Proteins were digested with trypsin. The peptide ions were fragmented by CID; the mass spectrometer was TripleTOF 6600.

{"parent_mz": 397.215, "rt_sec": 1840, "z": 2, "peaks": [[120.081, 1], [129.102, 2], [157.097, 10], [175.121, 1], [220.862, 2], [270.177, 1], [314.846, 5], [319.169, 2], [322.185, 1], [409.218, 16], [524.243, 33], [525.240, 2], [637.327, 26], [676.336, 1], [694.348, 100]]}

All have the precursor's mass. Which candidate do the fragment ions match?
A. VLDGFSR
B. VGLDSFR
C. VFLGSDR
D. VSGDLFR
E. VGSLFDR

B fits best.

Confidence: 0.99
Peak assignments: imm. F (120.081); a2 (129.102); b2 (157.097); y1 (175.121); b3 (270.177); y5++ (319.169); y2 (322.185); y3 (409.218); y4 (524.243); y5 (637.327); y6-H2O (676.336); y6 (694.348)